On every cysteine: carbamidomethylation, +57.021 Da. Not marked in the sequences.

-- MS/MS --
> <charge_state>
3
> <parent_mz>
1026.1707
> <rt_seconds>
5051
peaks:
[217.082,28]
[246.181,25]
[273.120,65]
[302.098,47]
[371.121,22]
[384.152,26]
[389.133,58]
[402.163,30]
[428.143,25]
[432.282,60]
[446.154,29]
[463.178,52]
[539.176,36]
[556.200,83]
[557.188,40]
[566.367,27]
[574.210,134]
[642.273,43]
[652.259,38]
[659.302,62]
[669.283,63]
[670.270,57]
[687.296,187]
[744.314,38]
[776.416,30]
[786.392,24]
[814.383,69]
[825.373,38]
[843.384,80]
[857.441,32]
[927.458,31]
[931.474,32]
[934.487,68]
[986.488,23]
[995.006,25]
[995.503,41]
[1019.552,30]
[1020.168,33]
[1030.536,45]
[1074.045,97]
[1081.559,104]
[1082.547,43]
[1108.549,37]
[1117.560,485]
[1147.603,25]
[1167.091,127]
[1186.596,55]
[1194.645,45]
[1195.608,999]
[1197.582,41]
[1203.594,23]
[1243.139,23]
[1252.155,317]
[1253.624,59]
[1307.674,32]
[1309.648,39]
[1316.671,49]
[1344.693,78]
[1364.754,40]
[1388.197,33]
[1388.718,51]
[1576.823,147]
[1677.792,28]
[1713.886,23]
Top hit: GDESGQIGVSSAQFHPDGLIFGTGTADSVVK, 99%
Modified residues: none
Molecular formula: C133H206N36O48
Calculated monoisotopic mass: 3075.4785 Da
Precursor error: +3.8 ppm
Explained intensity: 84%
Protein: Pre-mRNA-processing factor 19 (WBGene00104916, A0A454XIM4)
Residues: 334-364
Observed mass: 3075.490 Da
Ion assignments:
ES internal 217.082
y_2 246.181
SGQ internal 273.120
b_3 302.098
b_4-H2O 371.121
b_4 389.133
ESGQ internal 402.163
b_5-H2O 428.143
y_4 432.282
b_5 446.154
b_6-H2O 556.200
b_6-NH3 557.188
b_6 574.210
a_7 659.302
b_7-H2O 669.283
b_7-NH3 670.270
b_7 687.296
b_8 744.314
y_8 776.416
b_9-H2O 825.373
b_9 843.384
y_17++ 857.441
y_10 934.487
y_19-NH3++ 986.488
y_19++ 995.006
y_19++ iso1 995.503
prec-H2O+++ 1020.168
y_20++ 1030.536
y_21++ 1074.045
y_11 1081.559
y_22-H2O++ 1108.549
y_22++ 1117.560
y_23++ 1167.091
y_24-H2O++ 1186.596
y_12 1194.645
y_24++ 1195.608
y_25-H2O++ 1243.139
y_25++ 1252.155
y_26-NH3++ 1307.674
y_27++ 1344.693
y_14 1364.754
y_28++ 1388.197
y_16 1576.823
y_17 1713.886

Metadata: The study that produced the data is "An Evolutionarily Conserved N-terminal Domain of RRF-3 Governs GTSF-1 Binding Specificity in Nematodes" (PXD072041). The study's record names Caenorhabditis briggsae and Pristionchus pacificus. The study tests whether the nematode GTSF-1 binds the RNA-dependent RNA polymerase RRF-3, rather than PIWI, across nematode species, and maps the binding domain. Immunoprecipitation with mass spectrometry of GTSF-1 from gravid adult lysates of C. briggsae and P. pacificus was compared with rabbit IgG control pull-downs or gtsf-1 deletion animals, with 4 biological replicates. Cleaved with trypsin. Mass spectrometer: Q Exactive Plus. Fragmentation method: HCD.